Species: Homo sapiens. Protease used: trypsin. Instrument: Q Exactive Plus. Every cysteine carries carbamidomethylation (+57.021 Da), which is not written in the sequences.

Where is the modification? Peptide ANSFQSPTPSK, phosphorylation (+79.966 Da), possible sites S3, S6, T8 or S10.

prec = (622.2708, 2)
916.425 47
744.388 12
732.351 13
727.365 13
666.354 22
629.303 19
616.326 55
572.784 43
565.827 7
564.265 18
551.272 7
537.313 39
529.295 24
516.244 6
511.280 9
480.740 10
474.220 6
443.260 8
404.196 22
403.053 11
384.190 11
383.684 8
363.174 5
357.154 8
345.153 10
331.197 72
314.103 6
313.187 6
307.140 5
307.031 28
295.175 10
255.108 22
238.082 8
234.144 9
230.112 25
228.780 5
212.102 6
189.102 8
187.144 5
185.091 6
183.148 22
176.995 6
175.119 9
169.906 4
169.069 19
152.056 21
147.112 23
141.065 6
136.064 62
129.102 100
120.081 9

The modification is located at S3, i.e. ANS(+79.97)FQSPTPSK. y6 at 616.326 and y7 at 744.388 can be explained by S3 but not by S6. S3 fits y5 at 529.295, y6 at 616.326 and y7 at 744.388; the alternative, T8, fails to. What is seen for y3 at 331.197, y5 at 529.295 and y6 at 616.326 fits S3 and does not fit S10.

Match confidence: high
Fragment matches: 147.112 is y1, 234.144 is y2, 331.197 is y3, 529.295 is y5, 616.326 is y6, 744.388 is y7, 129.102 is y1-H2O, 313.187 is y3-H2O, 511.280 is y5-H2O, 727.365 is y7-NH3, 480.740 is y9-H3PO4++, 255.108 is b3-H3PO4, 120.081 is immonium F